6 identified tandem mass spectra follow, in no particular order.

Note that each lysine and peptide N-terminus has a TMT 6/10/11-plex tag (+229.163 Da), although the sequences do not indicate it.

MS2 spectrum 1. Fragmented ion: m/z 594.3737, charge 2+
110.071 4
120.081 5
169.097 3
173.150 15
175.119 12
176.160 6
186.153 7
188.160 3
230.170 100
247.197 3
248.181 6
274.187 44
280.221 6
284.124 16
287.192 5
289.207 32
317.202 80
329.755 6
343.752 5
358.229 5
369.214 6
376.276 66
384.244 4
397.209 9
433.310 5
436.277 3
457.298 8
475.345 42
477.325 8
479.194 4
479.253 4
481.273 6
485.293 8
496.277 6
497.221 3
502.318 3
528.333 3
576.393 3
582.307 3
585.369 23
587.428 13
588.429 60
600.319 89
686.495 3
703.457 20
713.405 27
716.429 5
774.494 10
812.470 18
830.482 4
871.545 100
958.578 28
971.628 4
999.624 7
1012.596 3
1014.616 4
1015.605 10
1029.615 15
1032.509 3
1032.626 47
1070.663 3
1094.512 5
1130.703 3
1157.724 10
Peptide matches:
1. SPADIVK (confidence 0.99)
Precursor neutral mass: 1186.733 Da
What each peak is:
110.071 4 unknown
120.081 5 unknown
169.097 3 internal-PA
173.150 15 unknown
175.119 12 unknown
176.160 6 unknown
186.153 7 unknown
188.160 3 unknown
230.170 100 tag ion
247.197 3 unknown
248.181 6 unknown
274.187 44 unknown
280.221 6 unknown
284.124 16 internal-PAD
287.192 5 unknown
289.207 32 a1
317.202 80 b1
329.755 6 unknown
343.752 5 unknown
358.229 5 unknown
369.214 6 unknown
376.276 66 y1
384.244 4 unknown
397.209 9 internal-PADI
433.310 5 unknown
436.277 3 y6²⁺
457.298 8 a3
475.345 42 y2
477.325 8 unknown
479.194 4 unknown
479.253 4 unknown
481.273 6 unknown
485.293 8 b3
496.277 6 internal-PADIV
497.221 3 unknown
502.318 3 unknown
528.333 3 unknown
576.393 3 unknown
582.307 3 b4-H2O
585.369 23 parent-H2O²⁺
587.428 13 unknown
588.429 60 y3
600.319 89 b4
686.495 3 unknown
703.457 20 y4
713.405 27 b5
716.429 5 unknown
774.494 10 y5
812.470 18 b6
830.482 4 unknown
871.545 100 y6
958.578 28 unknown
971.628 4 unknown
999.624 7 unknown
1012.596 3 unknown
1014.616 4 unknown
1015.605 10 unknown
1029.615 15 unknown
1032.509 3 unknown
1032.626 47 unknown
1070.663 3 unknown
1094.512 5 unknown
1130.703 3 unknown
1157.724 10 unknown

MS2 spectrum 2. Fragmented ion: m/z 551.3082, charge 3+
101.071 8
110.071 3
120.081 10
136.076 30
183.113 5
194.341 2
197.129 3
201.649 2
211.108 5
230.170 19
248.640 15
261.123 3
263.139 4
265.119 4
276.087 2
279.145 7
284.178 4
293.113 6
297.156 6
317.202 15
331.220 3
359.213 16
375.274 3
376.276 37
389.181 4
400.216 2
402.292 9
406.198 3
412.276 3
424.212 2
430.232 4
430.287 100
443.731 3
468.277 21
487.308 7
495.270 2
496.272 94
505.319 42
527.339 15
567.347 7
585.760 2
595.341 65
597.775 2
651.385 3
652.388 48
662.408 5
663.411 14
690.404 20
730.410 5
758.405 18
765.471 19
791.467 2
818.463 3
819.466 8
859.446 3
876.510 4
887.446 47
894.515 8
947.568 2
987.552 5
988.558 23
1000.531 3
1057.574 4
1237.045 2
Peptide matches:
1. EHVYELFEK (confidence 0.99)
Precursor neutral mass: 1650.903 Da
What each peak is:
101.071 8 unknown
110.071 3 imm. H
120.081 10 imm. F
136.076 30 imm. Y
183.113 5 unknown
194.341 2 unknown
197.129 3 unknown
201.649 2 unknown
211.108 5 unknown
230.170 19 tag ion
248.640 15 b2²⁺
261.123 3 unknown
263.139 4 internal-VY
265.119 4 internal-YE-CO
276.087 2 unknown
279.145 7 unknown
284.178 4 unknown
293.113 6 internal-YE
297.156 6 unknown
317.202 15 unknown
331.220 3 a1
359.213 16 b1
375.274 3 unknown
376.276 37 y1
389.181 4 unknown
400.216 2 unknown
402.292 9 unknown
406.198 3 internal-YEL
412.276 3 unknown
424.212 2 unknown
430.232 4 unknown
430.287 100 unknown
443.731 3 unknown
468.277 21 a2
487.308 7 y2-H2O
495.270 2 unknown
496.272 94 b2
505.319 42 y2
527.339 15 unknown
567.347 7 a3
585.760 2 unknown
595.341 65 b3
597.775 2 unknown
651.385 3 unknown
652.388 48 y3
662.408 5 unknown
663.411 14 unknown
690.404 20 unknown
730.410 5 a4
758.405 18 b4
765.471 19 y4
791.467 2 unknown
818.463 3 unknown
819.466 8 unknown
859.446 3 a5
876.510 4 y5-H2O
887.446 47 b5
894.515 8 y5
947.568 2 unknown
987.552 5 unknown
988.558 23 unknown
1000.531 3 b6
1057.574 4 y6
1237.045 2 unknown

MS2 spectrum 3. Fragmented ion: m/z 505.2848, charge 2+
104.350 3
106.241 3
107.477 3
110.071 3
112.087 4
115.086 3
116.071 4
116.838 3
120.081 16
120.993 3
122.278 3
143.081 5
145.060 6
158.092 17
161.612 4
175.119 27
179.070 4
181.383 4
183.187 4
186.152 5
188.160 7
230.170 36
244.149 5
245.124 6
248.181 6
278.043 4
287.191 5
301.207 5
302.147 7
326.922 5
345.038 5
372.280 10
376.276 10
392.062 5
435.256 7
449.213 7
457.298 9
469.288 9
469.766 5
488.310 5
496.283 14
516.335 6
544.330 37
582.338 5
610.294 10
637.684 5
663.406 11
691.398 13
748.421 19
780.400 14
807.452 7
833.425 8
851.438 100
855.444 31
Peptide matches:
1. GLGSFGSR (confidence 0.99)
Precursor neutral mass: 1008.555 Da
What each peak is:
104.350 3 unknown
106.241 3 unknown
107.477 3 unknown
110.071 3 unknown
112.087 4 imm. R-NH3
115.086 3 unknown
116.071 4 unknown
116.838 3 unknown
120.081 16 imm. F
120.993 3 unknown
122.278 3 unknown
143.081 5 unknown
145.060 6 unknown
158.092 17 y1-NH3
161.612 4 unknown
175.119 27 y1
179.070 4 unknown
181.383 4 unknown
183.187 4 unknown
186.152 5 unknown
188.160 7 unknown
230.170 36 tag ion
244.149 5 unknown
245.124 6 y2-NH3
248.181 6 unknown
278.043 4 unknown
287.191 5 b1
301.207 5 unknown
302.147 7 y3-NH3
326.922 5 unknown
345.038 5 unknown
372.280 10 a2
376.276 10 unknown
392.062 5 unknown
435.256 7 unknown
449.213 7 y4-NH3
457.298 9 b3
469.288 9 unknown
469.766 5 unknown
488.310 5 unknown
496.283 14 parent-H2O²⁺
516.335 6 a4
544.330 37 b4
582.338 5 unknown
610.294 10 y6
637.684 5 unknown
663.406 11 a5
691.398 13 b5
748.421 19 b6
780.400 14 unknown
807.452 7 unknown
833.425 8 unknown
851.438 100 unknown
855.444 31 unknown

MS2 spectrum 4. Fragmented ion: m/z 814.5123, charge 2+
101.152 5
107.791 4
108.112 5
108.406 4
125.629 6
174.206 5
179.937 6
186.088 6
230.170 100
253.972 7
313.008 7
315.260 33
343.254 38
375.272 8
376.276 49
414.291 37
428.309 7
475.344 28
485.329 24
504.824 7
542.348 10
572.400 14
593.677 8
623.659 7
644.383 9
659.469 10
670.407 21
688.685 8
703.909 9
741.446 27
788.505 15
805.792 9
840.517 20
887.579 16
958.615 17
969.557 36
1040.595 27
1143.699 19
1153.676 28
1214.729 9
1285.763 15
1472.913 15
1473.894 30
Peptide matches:
1. IAAGQAVEAIVK (confidence 0.99)
Precursor neutral mass: 1627.010 Da
What each peak is:
101.152 5 unknown
107.791 4 unknown
108.112 5 unknown
108.406 4 unknown
125.629 6 unknown
174.206 5 unknown
179.937 6 unknown
186.088 6 internal-GQ
230.170 100 tag ion
253.972 7 unknown
313.008 7 unknown
315.260 33 a1
343.254 38 b1
375.272 8 unknown
376.276 49 y1
414.291 37 b2
428.309 7 unknown
475.344 28 y2
485.329 24 b3
504.824 7 unknown
542.348 10 b4
572.400 14 unknown
593.677 8 unknown
623.659 7 unknown
644.383 9 unknown
659.469 10 y4
670.407 21 b5
688.685 8 unknown
703.909 9 unknown
741.446 27 b6
788.505 15 y5
805.792 9 unknown
840.517 20 b7
887.579 16 y6
958.615 17 y7
969.557 36 b8
1040.595 27 b9
1143.699 19 y9
1153.676 28 b10
1214.729 9 y10
1285.763 15 y11
1472.913 15 unknown
1473.894 30 unknown

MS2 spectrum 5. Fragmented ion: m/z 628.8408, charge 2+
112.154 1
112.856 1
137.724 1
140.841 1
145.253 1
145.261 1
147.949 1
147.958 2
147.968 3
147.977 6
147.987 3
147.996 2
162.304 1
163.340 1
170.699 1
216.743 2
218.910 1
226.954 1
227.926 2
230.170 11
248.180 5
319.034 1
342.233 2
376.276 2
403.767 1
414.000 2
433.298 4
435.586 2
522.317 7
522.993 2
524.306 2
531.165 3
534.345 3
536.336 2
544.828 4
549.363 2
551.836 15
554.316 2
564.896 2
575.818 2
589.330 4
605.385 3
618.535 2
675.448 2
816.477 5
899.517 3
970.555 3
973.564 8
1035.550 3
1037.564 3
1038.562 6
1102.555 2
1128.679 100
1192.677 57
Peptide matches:
1. M(ox)M(ox)QATGK (confidence 0.90)
Precursor neutral mass: 1255.667 Da
What each peak is:
112.154 1 unknown
112.856 1 unknown
137.724 1 unknown
140.841 1 unknown
145.253 1 unknown
145.261 1 unknown
147.949 1 unknown
147.958 2 unknown
147.968 3 unknown
147.977 6 unknown
147.987 3 unknown
147.996 2 unknown
162.304 1 unknown
163.340 1 unknown
170.699 1 unknown
216.743 2 unknown
218.910 1 unknown
226.954 1 unknown
227.926 2 unknown
230.170 11 tag ion
248.180 5 unknown
319.034 1 unknown
342.233 2 unknown
376.276 2 y1
403.767 1 unknown
414.000 2 unknown
433.298 4 y2
435.586 2 unknown
522.317 7 unknown
522.993 2 unknown
524.306 2 unknown
531.165 3 unknown
534.345 3 y3
536.336 2 unknown
544.828 4 unknown
549.363 2 unknown
551.836 15 unknown
554.316 2 unknown
564.896 2 unknown
575.818 2 unknown
589.330 4 unknown
605.385 3 y4
618.535 2 unknown
675.448 2 unknown
816.477 5 y6-CH4SO
899.517 3 unknown
970.555 3 unknown
973.564 8 unknown
1035.550 3 unknown
1037.564 3 unknown
1038.562 6 unknown
1102.555 2 unknown
1128.679 100 unknown
1192.677 57 unknown

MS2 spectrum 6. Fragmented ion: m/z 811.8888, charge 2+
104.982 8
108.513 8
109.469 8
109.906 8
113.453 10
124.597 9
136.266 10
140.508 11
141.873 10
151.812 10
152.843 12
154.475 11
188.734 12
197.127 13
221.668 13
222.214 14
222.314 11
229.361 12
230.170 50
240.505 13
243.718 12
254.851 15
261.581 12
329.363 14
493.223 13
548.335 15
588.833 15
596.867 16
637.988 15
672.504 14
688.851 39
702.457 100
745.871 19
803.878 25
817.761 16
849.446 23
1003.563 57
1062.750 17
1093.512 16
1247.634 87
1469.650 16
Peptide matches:
1. KDWDEDQND (confidence 0.85)
2. other (confidence 0.15)
Precursor neutral mass: 1621.763 Da
What each peak is:
104.982 8 unknown
108.513 8 unknown
109.469 8 unknown
109.906 8 unknown
113.453 10 unknown
124.597 9 unknown
136.266 10 unknown
140.508 11 unknown
141.873 10 unknown
151.812 10 unknown
152.843 12 unknown
154.475 11 unknown
188.734 12 unknown
197.127 13 unknown
221.668 13 unknown
222.214 14 unknown
222.314 11 unknown
229.361 12 unknown
230.170 50 tag ion
240.505 13 unknown
243.718 12 unknown
254.851 15 unknown
261.581 12 unknown
329.363 14 unknown
493.223 13 unknown
548.335 15 unknown
588.833 15 unknown
596.867 16 unknown
637.988 15 unknown
672.504 14 unknown
688.851 39 unknown
702.457 100 b2
745.871 19 unknown
803.878 25 unknown
817.761 16 unknown
849.446 23 unknown
1003.563 57 b4
1062.750 17 unknown
1093.512 16 unknown
1247.634 87 b6
1469.650 16 unknown

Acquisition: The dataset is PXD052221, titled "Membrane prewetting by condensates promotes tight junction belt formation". The specimen is from Canis lupus familiaris. The proteins had been digested by trypsin. The instrument was Orbitrap Fusion Lumos.